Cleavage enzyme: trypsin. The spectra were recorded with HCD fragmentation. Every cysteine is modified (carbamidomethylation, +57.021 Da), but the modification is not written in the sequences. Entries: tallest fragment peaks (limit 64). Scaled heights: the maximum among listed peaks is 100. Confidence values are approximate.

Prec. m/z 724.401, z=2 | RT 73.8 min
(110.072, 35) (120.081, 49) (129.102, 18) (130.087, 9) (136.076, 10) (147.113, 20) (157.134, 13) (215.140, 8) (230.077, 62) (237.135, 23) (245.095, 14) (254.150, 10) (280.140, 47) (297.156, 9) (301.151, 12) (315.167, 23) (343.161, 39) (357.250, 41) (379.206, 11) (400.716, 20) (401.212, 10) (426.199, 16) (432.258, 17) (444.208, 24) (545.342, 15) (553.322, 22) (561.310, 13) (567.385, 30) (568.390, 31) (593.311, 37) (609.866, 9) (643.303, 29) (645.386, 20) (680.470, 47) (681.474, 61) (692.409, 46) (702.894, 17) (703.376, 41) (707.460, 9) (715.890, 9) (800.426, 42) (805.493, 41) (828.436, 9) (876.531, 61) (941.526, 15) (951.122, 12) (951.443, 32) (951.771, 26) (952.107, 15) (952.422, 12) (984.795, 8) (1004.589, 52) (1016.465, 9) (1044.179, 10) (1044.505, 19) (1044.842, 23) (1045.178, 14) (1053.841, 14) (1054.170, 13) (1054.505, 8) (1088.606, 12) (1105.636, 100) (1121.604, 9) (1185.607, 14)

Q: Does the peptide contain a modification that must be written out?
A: Yes. To report: carbamylation on the N-terminus.

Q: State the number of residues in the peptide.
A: Residues: 12.

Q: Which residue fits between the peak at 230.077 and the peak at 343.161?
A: The separation is 113.084, consistent with leucine or isoleucine (L/I) at residue mass 113.084.

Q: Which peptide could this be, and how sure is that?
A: (+43.01)-DAITQALFLREK
Assignment confidence: 0.99

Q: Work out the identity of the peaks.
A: 1105.636 [y9], 230.077 [b2], 876.531 [y7], 1004.589 [y8], 120.081 [immonium F], 692.409 [y5], 805.493 [y6], 343.161 [b3], 643.303 [b6], 444.208 [b4], 315.167 [a3], 553.322 [y9++], 645.386 [y11++], 147.113 [y1], 129.102 [y1-H2O], 432.258 [y3], 426.199 [b4-H2O], 545.342 [y4], 1088.606 [y9-NH3], 301.151 [int TQA], 715.890 [prec-NH3++], 130.087 [y1-NH3], 609.866 [y10++], 215.140 [int IT]

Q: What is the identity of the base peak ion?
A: m/z 1105.636 is assigned as y9, that is, the last 9 residues (TQALFLREK), charge 1+.